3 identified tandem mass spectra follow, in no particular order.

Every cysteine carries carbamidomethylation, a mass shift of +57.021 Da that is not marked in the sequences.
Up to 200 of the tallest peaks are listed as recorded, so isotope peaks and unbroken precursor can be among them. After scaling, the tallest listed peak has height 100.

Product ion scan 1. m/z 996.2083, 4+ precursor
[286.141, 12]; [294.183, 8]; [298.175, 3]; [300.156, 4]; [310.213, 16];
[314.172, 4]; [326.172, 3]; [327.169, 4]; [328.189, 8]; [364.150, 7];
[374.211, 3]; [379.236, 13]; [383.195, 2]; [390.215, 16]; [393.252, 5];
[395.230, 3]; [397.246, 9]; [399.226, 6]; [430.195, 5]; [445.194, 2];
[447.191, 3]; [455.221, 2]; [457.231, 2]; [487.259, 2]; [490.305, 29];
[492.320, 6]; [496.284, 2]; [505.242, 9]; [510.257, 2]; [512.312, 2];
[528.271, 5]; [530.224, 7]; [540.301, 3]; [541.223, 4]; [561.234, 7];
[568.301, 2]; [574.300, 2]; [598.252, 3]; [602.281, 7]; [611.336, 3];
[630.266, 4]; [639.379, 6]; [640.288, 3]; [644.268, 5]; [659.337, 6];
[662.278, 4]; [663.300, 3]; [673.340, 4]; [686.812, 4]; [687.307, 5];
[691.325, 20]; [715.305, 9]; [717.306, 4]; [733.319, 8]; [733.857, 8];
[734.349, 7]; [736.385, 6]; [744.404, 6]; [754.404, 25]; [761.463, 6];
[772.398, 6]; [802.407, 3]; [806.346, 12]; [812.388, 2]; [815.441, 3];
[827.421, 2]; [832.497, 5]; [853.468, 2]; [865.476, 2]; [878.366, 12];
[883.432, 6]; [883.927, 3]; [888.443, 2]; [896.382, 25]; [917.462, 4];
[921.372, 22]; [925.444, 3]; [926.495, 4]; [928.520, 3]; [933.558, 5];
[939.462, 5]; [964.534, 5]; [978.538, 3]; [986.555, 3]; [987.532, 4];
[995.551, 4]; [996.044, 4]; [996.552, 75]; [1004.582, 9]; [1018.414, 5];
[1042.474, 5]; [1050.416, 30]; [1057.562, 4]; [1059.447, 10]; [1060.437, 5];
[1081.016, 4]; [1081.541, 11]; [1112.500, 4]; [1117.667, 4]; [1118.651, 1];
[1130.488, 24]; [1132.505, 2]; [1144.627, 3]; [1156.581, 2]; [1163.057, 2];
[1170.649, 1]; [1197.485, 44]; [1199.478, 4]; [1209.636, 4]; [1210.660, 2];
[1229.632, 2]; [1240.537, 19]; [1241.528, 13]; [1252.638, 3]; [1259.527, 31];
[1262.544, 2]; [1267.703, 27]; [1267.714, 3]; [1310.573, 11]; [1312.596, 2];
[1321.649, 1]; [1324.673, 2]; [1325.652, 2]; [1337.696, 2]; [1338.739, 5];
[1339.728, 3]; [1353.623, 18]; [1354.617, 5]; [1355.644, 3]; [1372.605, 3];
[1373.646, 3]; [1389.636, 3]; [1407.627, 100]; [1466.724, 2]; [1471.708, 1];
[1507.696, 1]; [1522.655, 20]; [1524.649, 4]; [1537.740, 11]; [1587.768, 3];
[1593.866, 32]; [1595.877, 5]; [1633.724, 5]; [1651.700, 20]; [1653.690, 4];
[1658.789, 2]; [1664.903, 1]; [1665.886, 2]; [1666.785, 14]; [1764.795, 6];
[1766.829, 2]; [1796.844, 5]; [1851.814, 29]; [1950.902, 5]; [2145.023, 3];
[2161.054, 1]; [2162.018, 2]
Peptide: TAEQMTAYYAELVDAYPLVSIEDPLFEDDWDGWK selected as M+1
Confidence: 0.99
Modified residues: none
Cleavages seen: 24 of 33
From protein: Enolase (eno2, A0ABY3Z4Z2)
Measured neutral mass: 3980.804 Da (M+1 peak)
Peak identities:
y3 390.22
y4 505.24
y5 691.33
y6 806.35
y7 921.37
y8 1050.42
y9 1197.49
y10 1310.57
y11 1407.63
y12 1522.66
y13 1651.70
y14 1764.80
y15 1851.81
y16 1950.90
y18++ 1081.02
b4 430.20
b5 561.23
b6 662.28
b7 733.32
b8 896.38
b9 1059.45
b10 1130.49
b11 1259.53
b12 1372.61
y11-H2O 1389.64
b6-H2O 644.27
b7-H2O 715.31
b8-H2O 878.37
internal VDA 286.14
internal PLV 310.21
internal AEL 314.17
internal DPL 326.17
internal LVD 328.19
internal YAE 364.15
internal YPL 374.21
internal PLVS 397.25
internal LVDA 399.23
internal SIED 445.19
internal DAYP 447.19
internal IEDP 455.22
internal ELVD 457.23
internal PLFE 487.26
internal PLFED 602.28
internal PLVSIE 639.38
internal PLFEDD 717.31
b9 isotope 1060.44

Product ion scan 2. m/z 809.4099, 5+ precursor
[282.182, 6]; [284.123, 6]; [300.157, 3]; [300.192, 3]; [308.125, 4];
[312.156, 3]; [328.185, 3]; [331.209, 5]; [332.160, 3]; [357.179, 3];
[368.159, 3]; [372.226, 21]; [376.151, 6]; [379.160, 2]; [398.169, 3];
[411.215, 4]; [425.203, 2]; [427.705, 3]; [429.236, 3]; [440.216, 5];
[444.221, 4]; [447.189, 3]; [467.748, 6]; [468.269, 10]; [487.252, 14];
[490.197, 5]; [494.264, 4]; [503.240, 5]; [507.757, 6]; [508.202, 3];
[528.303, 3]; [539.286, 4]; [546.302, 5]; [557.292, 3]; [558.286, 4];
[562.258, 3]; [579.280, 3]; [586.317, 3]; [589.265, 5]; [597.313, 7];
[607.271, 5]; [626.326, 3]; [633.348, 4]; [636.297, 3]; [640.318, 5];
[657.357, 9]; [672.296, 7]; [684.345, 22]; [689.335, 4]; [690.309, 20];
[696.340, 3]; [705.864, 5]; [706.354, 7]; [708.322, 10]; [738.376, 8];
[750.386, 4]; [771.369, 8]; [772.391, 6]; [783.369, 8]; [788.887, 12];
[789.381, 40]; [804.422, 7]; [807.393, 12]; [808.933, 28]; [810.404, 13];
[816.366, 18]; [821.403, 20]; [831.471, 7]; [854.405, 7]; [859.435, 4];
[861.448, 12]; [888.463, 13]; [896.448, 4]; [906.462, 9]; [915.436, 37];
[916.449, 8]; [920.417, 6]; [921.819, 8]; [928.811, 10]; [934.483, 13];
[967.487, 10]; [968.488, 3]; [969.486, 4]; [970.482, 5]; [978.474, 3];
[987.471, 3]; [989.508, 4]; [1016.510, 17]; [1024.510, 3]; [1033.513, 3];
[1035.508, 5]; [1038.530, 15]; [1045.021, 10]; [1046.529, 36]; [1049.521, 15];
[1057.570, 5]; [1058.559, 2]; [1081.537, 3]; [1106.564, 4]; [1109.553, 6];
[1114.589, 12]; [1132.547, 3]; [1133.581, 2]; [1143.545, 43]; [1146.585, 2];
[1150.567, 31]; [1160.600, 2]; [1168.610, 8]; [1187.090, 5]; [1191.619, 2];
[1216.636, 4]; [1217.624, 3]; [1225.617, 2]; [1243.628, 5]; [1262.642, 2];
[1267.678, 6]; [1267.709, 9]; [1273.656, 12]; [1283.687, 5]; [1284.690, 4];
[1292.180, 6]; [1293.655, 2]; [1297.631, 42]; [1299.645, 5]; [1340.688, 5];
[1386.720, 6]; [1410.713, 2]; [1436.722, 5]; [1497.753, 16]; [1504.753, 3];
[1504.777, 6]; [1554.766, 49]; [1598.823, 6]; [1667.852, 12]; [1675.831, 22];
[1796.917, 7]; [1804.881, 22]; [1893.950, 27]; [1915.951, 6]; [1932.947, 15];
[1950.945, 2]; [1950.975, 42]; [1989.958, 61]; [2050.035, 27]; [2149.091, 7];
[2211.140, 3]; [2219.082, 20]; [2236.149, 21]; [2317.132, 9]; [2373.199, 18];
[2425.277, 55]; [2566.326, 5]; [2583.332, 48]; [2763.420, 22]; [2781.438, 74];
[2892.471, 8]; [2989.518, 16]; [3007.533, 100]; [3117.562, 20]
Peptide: SYGAEVTVVEPEPTPLHSVVGPELGSLFTDLHSEHGVR selected as M+1
Confidence: 0.99
Modified residues: none
Cleavages seen: 32 of 37
From protein: Rhodocoxin reductase (thcD1, A0ABY3Z934)
Measured neutral mass: 4042.013 Da (M+1 peak)
Peak identities:
y3 331.21
y4 468.27
y5 597.31
y6 684.35
y7 821.40
y8 934.48
y8++ 467.75
y9 1049.52
y10 1150.57
y11 1297.63
y12 1410.71
y12++ 705.86
y13 1497.75
y14 1554.77
y15 1667.85
y16 1796.92
y18 1950.98
y19 2050.04
y21 2236.15
y22 2373.20
y22++ 1187.09
y23++ 1243.63
y24 2583.33
y24++ 1292.18
y26 2781.44
y28 3007.53
b3 308.13
b4 379.16
b5 508.20
b6 607.27
b7 708.32
b8 807.39
b9 906.46
b10 1035.51
b11 1132.55
b18 1893.95
b20++ 1046.53
b21 2149.09
b28 2892.47
y11-H2O++ 640.32
y18-H2O 1932.95
y18-NH3++ 967.49
y19-H2O++ 1016.51
y21-NH3 2219.08
y21-H2O++ 1109.55
y24-NH3 2566.33
y26-H2O 2763.42
y28-H2O 2989.52
b5-H2O 490.20
b6-H2O 589.27
b7-H2O 690.31
b8-H2O 789.38
a6 579.28
internal VTV-H2O 282.18
internal GPE 284.12
internal AEV 300.16
internal VTV 300.19
internal VVE 328.19
internal GAEV 357.18
internal PEPT 425.20
internal EVTV 429.24
internal PTPLH 546.30
y12++ isotope 706.35

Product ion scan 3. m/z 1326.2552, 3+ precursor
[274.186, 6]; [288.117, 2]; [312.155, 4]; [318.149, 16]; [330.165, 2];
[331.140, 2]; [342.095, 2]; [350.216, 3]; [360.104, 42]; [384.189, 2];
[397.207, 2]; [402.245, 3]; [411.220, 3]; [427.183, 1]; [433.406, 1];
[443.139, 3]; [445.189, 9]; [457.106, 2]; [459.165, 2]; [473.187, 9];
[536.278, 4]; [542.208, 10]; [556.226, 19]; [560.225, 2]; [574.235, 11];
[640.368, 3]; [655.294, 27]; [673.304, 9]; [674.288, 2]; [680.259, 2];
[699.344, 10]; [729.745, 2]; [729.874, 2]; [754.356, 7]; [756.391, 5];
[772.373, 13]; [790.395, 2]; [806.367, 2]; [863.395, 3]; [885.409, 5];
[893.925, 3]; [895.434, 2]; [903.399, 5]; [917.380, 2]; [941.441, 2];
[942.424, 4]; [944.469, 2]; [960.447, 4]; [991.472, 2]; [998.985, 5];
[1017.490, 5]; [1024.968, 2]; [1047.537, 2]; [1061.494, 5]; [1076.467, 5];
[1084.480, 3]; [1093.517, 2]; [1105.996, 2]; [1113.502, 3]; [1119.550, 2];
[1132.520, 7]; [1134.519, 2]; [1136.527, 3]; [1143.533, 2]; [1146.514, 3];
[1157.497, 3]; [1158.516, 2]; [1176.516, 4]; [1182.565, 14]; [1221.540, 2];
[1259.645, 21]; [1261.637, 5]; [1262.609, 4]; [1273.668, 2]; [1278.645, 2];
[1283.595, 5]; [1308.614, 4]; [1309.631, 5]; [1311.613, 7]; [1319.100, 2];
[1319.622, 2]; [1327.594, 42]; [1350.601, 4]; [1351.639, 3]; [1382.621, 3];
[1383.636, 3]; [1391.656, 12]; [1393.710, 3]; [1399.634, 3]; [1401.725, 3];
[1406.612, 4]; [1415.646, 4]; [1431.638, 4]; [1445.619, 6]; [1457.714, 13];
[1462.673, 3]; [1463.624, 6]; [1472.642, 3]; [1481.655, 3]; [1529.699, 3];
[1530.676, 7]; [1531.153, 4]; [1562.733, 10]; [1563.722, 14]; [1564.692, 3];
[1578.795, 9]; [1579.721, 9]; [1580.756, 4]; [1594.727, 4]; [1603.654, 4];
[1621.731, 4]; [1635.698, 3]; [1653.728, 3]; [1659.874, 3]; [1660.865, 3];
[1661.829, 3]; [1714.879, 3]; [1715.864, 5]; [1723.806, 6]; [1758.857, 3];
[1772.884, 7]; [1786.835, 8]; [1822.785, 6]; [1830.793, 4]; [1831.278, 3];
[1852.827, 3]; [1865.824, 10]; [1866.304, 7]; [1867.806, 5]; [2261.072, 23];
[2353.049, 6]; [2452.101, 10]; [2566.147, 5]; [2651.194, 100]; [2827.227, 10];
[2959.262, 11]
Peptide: DEDITVVMGVNQDKYDAANHHVISNASCTTNCVAPM
Confidence: 0.90
Modified residues: only the fixed ones
Cleavages seen: 12 of 35
From protein: Glyceraldehyde-3-phosphate dehydrogenase 2 (gap2, A0ABY3Z951)
Measured neutral mass: 3975.744 Da
Peak identities:
y3 318.15
b3 360.10
b4 473.19
b5 574.24
b6 673.30
b7 772.37
b8 903.40
b9 960.45
b21 2353.05
b22 2452.10
b27++ 1462.67
b34++ 1865.82
b3-H2O 342.10
b5-H2O 556.23
b6-H2O 655.29
b7-H2O 754.36
b8-H2O 885.41
b9-H2O 942.42
b12-H2O 1283.60
a4 445.19
internal DIT-H2O 312.16
internal DIT 330.17
internal CVA 331.14
internal HVI 350.22
b34++ isotope 1866.30

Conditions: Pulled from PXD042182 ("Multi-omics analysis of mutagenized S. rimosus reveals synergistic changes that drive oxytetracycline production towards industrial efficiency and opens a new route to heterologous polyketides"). The biological source of the sample is Streptomyces rimosus subsp. rimosus. Protease used: trypsin. Which instrument? Q Exactive HF. Fragment peaks have been charge-reduced to 1+ wherever their charge could be determined.